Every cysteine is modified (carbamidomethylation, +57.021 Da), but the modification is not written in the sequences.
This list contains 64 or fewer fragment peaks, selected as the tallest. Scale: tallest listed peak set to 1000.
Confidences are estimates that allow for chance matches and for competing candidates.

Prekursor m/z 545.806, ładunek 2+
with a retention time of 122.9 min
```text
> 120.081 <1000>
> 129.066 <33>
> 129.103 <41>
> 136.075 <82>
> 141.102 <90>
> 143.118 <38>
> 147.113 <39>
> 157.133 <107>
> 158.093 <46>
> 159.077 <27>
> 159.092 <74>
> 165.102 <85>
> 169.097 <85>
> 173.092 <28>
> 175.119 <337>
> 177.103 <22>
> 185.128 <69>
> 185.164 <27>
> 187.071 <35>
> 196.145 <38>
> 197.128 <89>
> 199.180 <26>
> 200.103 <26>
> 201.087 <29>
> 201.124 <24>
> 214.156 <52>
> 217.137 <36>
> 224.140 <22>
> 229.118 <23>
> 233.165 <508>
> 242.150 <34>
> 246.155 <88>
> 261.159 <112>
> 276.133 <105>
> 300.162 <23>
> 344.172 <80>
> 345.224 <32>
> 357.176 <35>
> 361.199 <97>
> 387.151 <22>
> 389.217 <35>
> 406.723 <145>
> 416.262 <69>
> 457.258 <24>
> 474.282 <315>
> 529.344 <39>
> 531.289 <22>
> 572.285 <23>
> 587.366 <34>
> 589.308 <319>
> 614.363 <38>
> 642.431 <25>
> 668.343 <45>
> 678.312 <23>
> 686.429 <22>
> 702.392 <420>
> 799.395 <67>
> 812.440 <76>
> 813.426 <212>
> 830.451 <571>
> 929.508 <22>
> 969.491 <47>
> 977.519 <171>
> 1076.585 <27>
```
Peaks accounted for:
mz,ion
175.119,y1 +R
361.199,y2 +W
474.282,y3 +L
589.308,y4 +D
702.392,y5 +I
830.451,y6 +Q
977.519,y7 +F
261.159,b2 +LF
389.217,b3 +Q
158.093,y1-17
344.172,y2-17
457.258,y3-17
572.285,y4-17
812.440,y6-18
813.426,y6-17
406.723,y6-18^2+
233.165,a2
201.124,int ID-28
214.156,int QI-28
229.118,int ID
242.150,int QI
276.133,int FQ
357.176,int QID
120.081,F immonium
159.092,W immonium
First choice: LFQIDLWR
Confidence: 0.99
Other possibilities: -
Mods: none; Calculated monoisotopic mass: 1089.5971 Da; Share of listed intensity explained: 74%; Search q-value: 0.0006; From protein: Penicillin amidase (Peptidase S45) (Rmet_5635, Q1LBI2); Residues: 76-83; Protein's organism: Cupriavidus metallidurans; Residues the ladder does not order: none

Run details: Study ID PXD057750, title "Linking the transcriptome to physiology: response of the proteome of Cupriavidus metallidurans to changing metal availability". This sample is of Cupriavidus metallidurans CH34 origin. Sample conditions: medium: Tris-buffered mineral salt medium with sodium gluconate. Digestion: trypsin. Tandem mass spectra were obtained on Orbitrap Exploris 480 by means of HCD fragmentation.